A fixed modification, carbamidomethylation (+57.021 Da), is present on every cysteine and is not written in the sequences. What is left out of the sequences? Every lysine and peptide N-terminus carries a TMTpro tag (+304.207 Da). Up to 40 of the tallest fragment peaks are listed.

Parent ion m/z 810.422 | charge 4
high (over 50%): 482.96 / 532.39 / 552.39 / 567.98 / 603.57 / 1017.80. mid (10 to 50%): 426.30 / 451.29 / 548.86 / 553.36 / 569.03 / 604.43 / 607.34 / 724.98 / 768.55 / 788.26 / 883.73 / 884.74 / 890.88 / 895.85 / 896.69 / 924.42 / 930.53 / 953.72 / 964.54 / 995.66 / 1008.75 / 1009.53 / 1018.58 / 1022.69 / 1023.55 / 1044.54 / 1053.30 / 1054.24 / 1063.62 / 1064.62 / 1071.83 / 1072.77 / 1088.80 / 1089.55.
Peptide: TSNPFLVAAQDSETDYVTTDNLTK [0.99]
PTMs: only the fixed ones | Monoisotopic mass: 3237.6538 Da | Share of listed intensity explained: 52% | Cleavages seen: 14 of 23 | Protein match: Reticulon-4 (RTN4, Q9NQC3) | Residues: 514-537
Peak assignments: y(1) 451.29 | b(6)++ 482.96 | y(7)++ 548.86 | y(2) 552.39 | y(2) M+1 553.36 | b(9)++ 603.57 | b(3) 607.34 | b(12)++ 768.55 | b(14)++ 883.73 | y(13)++ 895.85 | y(14)++ 953.72 | b(6) 964.54 | y(6) 995.66 | y(15)++ 1017.80 | b(16)++ 1022.69 | y(16)++ 1053.30 | b(7) 1063.62 | b(7) M+1 1064.62 | y(17)++ 1088.80

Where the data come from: In terms of species, the sample is from Homo sapiens. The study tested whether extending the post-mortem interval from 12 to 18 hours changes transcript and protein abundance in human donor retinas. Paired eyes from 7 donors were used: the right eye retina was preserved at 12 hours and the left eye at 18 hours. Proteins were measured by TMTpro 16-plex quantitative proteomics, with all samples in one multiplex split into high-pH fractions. Proteins were subjected to digestion with trypsin. MS2 spectra: CID, acquired on Orbitrap Eclipse. Fragments were measured at unit resolution, so match them within 0.5 m/z.